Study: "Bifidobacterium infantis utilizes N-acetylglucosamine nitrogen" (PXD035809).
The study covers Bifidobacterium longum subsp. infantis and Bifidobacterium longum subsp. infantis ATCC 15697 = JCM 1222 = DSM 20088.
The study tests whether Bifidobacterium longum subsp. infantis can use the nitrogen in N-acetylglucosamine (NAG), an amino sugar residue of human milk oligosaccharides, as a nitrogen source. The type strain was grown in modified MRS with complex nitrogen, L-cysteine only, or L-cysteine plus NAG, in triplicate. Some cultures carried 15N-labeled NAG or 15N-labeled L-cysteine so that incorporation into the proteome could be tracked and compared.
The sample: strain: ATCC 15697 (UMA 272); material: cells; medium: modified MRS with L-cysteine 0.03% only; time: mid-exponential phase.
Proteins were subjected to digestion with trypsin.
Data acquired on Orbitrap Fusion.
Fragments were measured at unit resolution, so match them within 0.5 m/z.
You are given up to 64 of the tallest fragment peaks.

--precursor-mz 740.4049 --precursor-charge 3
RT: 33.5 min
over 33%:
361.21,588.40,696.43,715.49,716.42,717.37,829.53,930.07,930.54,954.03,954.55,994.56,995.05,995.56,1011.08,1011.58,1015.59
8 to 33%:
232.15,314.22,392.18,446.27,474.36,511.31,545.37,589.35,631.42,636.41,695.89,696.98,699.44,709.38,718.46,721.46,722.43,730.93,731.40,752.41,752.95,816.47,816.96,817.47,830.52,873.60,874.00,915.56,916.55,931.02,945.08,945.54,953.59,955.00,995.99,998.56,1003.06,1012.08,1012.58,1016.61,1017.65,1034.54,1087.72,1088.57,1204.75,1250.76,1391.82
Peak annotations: {"y2+": 232.15, "b3+": 314.22, "y3+": 361.21, "y4+": 474.36, "y5+": 588.40, "y5+ iso1": 589.35, "b13++": 631.42, "y18+++": 636.41, "b14++": 695.89, "y6-NH3+": 699.44, "b7+": 709.38, "y6+": 716.42, "y6+ iso1": 717.37, "b15++": 752.41, "b16++": 816.47, "y7+": 829.53, "y7+ iso1": 830.52, "b17++": 873.60, "b18++": 930.07, "y18++": 953.59, "b19++": 994.56, "y9-NH3+": 998.56, "y19++": 1011.08, "y9+": 1015.59, "b10+": 1034.54, "b12+": 1204.75}
Proposed peptide: VVDPLGKPIDGLGEIQNIEGR (confidence 99%)
Calculated monoisotopic mass: 2218.1957 Da
Intensity explained: 49%
Bonds covered: 12 of 20
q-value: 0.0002
Source protein: ATP synthase subunit alpha (atpA, B7GTZ1)
Position in protein: 111-131
Observed mass: 2218.193 Da